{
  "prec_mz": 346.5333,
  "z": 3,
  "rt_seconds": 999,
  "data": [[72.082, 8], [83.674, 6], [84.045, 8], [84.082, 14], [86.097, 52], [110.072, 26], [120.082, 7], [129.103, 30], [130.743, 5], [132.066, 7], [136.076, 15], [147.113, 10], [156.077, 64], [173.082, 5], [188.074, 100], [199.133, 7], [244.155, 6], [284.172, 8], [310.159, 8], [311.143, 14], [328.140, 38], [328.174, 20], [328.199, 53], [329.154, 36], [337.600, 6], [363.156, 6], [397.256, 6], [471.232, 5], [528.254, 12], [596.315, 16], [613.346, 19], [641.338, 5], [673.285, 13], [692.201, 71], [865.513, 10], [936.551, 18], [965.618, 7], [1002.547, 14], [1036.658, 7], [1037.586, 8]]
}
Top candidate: GQREGLIKH, 98%
Modified residues: none; Molecular formula: C44H76N16O13; Calculated mass: 1036.5778 Da; Mass error: +0.3 ppm; Cleavages seen: 5 of 8; Protein: Inositol polyphosphate 5-phosphatase OCRL (OCRL, Q01968); Position in protein: 217-225; Observed mass: 1036.578 Da; Order taken from the database: G1-E4
Peak annotations:
156.08,y1
86.10,Imm-L/I
110.07,Imm-H
613.35,a6
84.08,Imm-K-NH3
528.25,b5
1037.59,prec
284.17,y2
84.05,Imm-E-H2O
199.13,y3^2
397.26,y3
471.23,b4
641.34,b6

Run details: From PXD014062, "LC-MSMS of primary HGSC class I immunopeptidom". The sample was obtained from Homo sapiens. Experimental condition: material: ovarian tumor tissue; clinical group: high-grade serous ovarian carcinoma; extract: MHC class I immunoprecipitated peptides (W6/32). Digestion enzyme: none used. These spectra were measured on Q Exactive HF.